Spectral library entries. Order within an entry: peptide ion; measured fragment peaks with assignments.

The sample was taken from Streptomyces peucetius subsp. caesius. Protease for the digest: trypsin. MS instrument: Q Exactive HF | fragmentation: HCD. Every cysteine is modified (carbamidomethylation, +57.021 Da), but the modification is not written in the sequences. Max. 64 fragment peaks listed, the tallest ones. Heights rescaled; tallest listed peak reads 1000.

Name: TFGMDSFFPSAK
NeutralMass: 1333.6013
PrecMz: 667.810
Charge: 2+
m_z: [101.072,102.055,103.055,104.054,110.073,113.072,120.081,120.091,129.102,130.087,136.077,143.119,147.114,157.098,158.096,175.120,176.108,177.103,186.125,191.118,197.129,200.141,205.099,215.139,218.151,219.114,221.129,238.120,240.097,242.151,243.133,249.124,256.130,276.135,287.174,297.157,301.498,305.182,306.145,308.061,315.168,332.124,350.136,384.225,402.235,426.164,440.773,488.318,531.298,549.306,647.394,690.905,743.484,768.958,781.385,783.405,795.406,880.535,898.441,899.431,993.630,1029.491,1030.636,1086.487]
intensity: [74,21,36,23,49,52,569,29,167,38,38,24,53,37,35,50,61,80,47,36,23,25,26,43,67,34,1000,39,21,23,29,155,38,32,26,26,57,49,190,21,34,25,23,44,468,21,31,32,31,120,29,43,47,21,23,78,28,54,110,37,25,22,21,164]
assignment: [null,null,null,"M immonium",null,null,"F immonium",null,"y1-H2O","y1-NH3",null,null,"y1",null,null,null,null,"internal FG-CO",null,null,null,"y2-H2O","internal FG",null,"y2",null,"a2","internal PSA-H2O",null,null,null,"b2","internal PSA",null,"y3-H2O",null,null,"y3","b3",null,null,"internal DSF-H2O","internal DSF","y4-H2O","y4",null,null,null,"y5-H2O","y5",null,null,null,null,null,"y7",null,null,"y8",null,null,"y9",null,"y10"]
Confidence: 0.99

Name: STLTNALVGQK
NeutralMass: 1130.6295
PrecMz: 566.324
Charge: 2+
m_z: [83.061,84.045,84.081,86.097,98.061,100.076,101.071,102.055,110.072,116.071,120.081,127.051,129.102,130.086,136.076,143.082,143.118,145.061,145.097,147.113,155.081,161.092,166.061,169.097,171.077,173.092,175.119,183.150,185.092,186.088,187.144,189.088,197.129,199.108,209.103,214.118,215.139,216.097,240.133,284.160,285.157,287.135,299.171,301.521,332.193,351.181,376.194,400.218,431.262,491.220,499.284,544.344,569.379,604.305,615.386,644.671,701.360,706.356,729.428,773.405,830.471,943.565,944.555,968.520]
intensity: [63,52,209,1000,78,99,64,46,231,237,61,46,281,67,90,173,67,50,99,148,46,234,45,57,186,75,216,168,64,70,210,203,54,50,70,66,122,113,49,180,60,80,65,76,306,90,145,90,232,122,47,101,206,85,122,54,260,67,247,46,335,90,47,49]
assignment: [null,"Q-NH3 immonium","K-NH3 immonium","L/I immonium",null,null,"Q immonium",null,null,null,null,null,"y1-H2O","y1-NH3",null,null,null,null,null,"y1",null,"a2",null,null,"b2-H2O",null,null,null,null,"internal NA","internal TL-CO","b2","internal TL-H2O",null,null,null,"internal TL","internal TN",null,"b3-H2O","internal VGQ","internal TNA","internal NAL",null,"y3",null,null,"internal LTNA","y4",null,null,"y5",null,null,"y6",null,null,null,"y7",null,"y8","y9",null,null]
Confidence: 0.99

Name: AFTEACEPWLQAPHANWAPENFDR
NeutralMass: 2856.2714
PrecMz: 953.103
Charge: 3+
m_z: [203.103,209.104,213.087,219.114,224.418,231.095,232.075,235.119,244.129,249.125,256.145,270.109,274.188,284.141,290.081,302.145,320.161,343.106,355.168,360.156,361.117,373.177,395.172,397.223,403.198,413.183,431.192,449.205,502.228,508.259,520.241,525.284,551.254,568.323,573.200,596.322,662.261,677.319,678.806,727.333,760.327,762.856,777.353,818.369,848.391,883.424,1016.493,1024.992,1034.467,1080.505,1128.609,1148.512,1205.539,1219.552,1257.681,1272.617,1356.609,1436.639,1453.663,1524.696,1635.727,1652.740,1653.774,1765.833]
intensity: [108,70,111,313,75,204,84,88,99,95,139,71,73,391,119,280,164,67,65,60,121,78,92,200,62,70,174,113,136,61,72,205,171,75,68,208,68,73,97,106,59,65,657,91,273,85,80,398,160,66,89,255,67,182,120,80,70,70,1000,297,88,118,129,70]
assignment: [null,"internal HA",null,"b2",null,null,"internal AC","internal PH",null,"internal FT","internal PW-CO",null,null,"internal PW","internal CE",null,"b3","internal EAC-H2O",null,null,"internal EAC",null,"internal EPW-H2O","internal PWL",null,"internal EPW","b4-H2O","b4","b5-H2O",null,"b5","internal PWLQ","y4",null,null,"internal PWLQA","b6-H2O","internal PHANWA","y11++","y12++","y6-NH3","y13++","y6","y14-NH3++","y7","y15++",null,"y17++","y8",null,null,"y9","b10","y10",null,null,"y11","y12-NH3","y12","y13","y14-NH3","y14",null,"y15"]
Confidence: 0.99

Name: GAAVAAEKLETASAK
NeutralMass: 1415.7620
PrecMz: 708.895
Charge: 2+
m_z: [101.072,110.072,129.066,129.102,130.087,143.118,147.113,153.102,155.082,157.134,171.113,185.129,198.088,199.145,200.103,216.098,218.151,226.120,240.135,242.150,245.096,246.182,254.151,256.167,269.125,271.141,271.177,287.135,299.172,305.183,325.187,342.176,342.215,347.229,355.198,370.209,372.224,400.220,431.161,476.763,477.266,508.758,524.289,559.806,571.778,577.273,586.357,595.285,606.309,609.341,644.859,719.392,772.421,847.490,919.460,952.509,976.528,977.543,1016.511,1047.568,1118.608,1160.571,1167.606,1217.667]
intensity: [101,64,217,372,188,131,343,62,304,612,76,420,112,79,1000,114,101,63,90,92,117,94,87,90,183,233,297,126,186,133,139,79,81,73,63,99,86,75,115,133,186,573,76,192,79,79,505,104,149,114,91,189,319,148,121,344,235,69,330,312,490,70,66,76]
assignment: ["a2",null,"b2","y1-H2O","y1-NH3",null,"y1",null,null,null,null,null,null,null,"b3",null,"y2",null,null,"internal AAV",null,null,null,null,null,null,"a4",null,"b4","y3",null,null,"a5",null,null,"b5",null,null,null,null,"y5",null,"y10++","y11++",null,null,null,null,"y6","y12++","y13++","y7",null,"y8",null,null,"y9",null,null,"y10","y11",null,null,"y12"]
Confidence: 0.90